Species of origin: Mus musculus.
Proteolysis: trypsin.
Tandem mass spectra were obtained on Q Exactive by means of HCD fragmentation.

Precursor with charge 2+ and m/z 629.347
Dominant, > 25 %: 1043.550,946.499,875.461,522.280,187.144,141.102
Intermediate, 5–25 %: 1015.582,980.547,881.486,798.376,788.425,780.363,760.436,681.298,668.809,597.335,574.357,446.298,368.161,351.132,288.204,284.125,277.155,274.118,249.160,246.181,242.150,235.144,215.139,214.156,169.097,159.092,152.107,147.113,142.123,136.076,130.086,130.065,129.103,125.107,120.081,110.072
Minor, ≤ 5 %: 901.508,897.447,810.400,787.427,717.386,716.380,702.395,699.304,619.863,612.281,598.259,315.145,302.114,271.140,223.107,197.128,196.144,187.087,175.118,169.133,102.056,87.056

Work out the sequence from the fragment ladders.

The precursor sits at m/z 629.347 with charge 2+, so the neutral mass is 1256.679 Da.

y series, C-terminal residue first, counted from water plus a proton (19.018):
y1 147.113: +128.095 = K
y2 246.181: +99.068 = V
y4 446.298: +200.117 = a gap that may be L/I + S, or T + V (this step gives no order)
y5 574.357: +128.059 = Q
y6 760.436: +186.079 = W
y7 875.461: +115.025 = D
y8 946.499: +71.038 = A
y9 1043.550: +97.051 = P
Spacing between the final y ion and MH+: 214.14 = a gap that may be L/I + T (this step gives no order)

Combined: <214.14>PADWQ<200.117>VK. These steps give only the mass of each gap.

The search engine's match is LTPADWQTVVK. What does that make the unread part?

LT weighs 214.132, for the gap of 214.14.
TV weighs 200.116, for the gap of 200.117.
Whole peptide: calculated 1256.676 Da, measured 1256.679.

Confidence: very strong
Marked peaks: 129.10: y1-H2O, 130.09: y1-NH3, 141.10: PA-CO internal, 147.11: y1, 159.09: imm. W, 169.10: PA internal, 187.14: a2, 197.13: b2-H2O, 215.14: b2, 246.18: y2, 274.12: DW-CO internal, 284.13: PAD internal, 302.11: DW internal, 315.15: WQ internal, 446.30: y4, 522.28: y9^2+, 574.36: y5, 598.26: PADWQ internal, 760.44: y6, 875.46: y7, 946.50: y8, 1043.55: y9